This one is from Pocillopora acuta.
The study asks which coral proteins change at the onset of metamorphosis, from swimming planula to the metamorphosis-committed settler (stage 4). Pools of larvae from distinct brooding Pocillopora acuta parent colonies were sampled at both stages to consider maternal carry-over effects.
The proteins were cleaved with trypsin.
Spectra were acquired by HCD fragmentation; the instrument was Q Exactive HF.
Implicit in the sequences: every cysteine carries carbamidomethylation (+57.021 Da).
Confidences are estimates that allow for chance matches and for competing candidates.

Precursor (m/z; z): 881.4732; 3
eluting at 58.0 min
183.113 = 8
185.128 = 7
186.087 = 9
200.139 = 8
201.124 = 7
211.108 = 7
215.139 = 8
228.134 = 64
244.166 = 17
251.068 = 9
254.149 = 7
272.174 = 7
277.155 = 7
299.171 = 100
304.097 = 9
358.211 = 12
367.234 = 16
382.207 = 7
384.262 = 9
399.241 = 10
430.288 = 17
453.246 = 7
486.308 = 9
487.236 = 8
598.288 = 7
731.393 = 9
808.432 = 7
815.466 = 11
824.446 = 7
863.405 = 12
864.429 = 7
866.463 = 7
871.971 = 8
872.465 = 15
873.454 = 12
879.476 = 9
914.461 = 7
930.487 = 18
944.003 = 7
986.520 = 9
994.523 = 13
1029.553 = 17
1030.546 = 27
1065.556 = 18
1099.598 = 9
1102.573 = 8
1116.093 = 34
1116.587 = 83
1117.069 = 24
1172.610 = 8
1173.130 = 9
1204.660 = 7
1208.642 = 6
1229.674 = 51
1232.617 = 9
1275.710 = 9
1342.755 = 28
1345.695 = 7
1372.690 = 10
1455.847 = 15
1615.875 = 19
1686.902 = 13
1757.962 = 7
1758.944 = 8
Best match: INAITAATEAACLILSVDETVKNPK (high, 99%)
Chemical formula: C114H196N30O39S; Precursor mass error: -0.7 ppm; Matched intensity: 64%; Order not shown by the fragments: I1-N2, E19-V21, P24-K25
Assigned peaks: 183.113 = int(LS-H2O), 185.128 = int(AI), 186.087 = int(NA), 200.139 = a2, 201.124 = int(LS), 211.108 = b2-NH3, 215.139 = int(IT), 228.134 = b2, 244.166 = y2, 299.171 = b3, 358.211 = y3, 486.308 = y4, 808.432 = y14²⁺, 815.466 = y7, 879.476 = y16²⁺, 930.487 = y8, 944.003 = y17²⁺, 994.523 = y18²⁺, 1029.553 = y9, 1065.556 = y20²⁺, 1116.093 = y21²⁺, 1116.587 = y10, 1172.610 = y22²⁺, 1229.674 = y11, 1342.755 = y12, 1455.847 = y13, 1615.875 = y14, 1686.902 = y15, 1757.962 = y16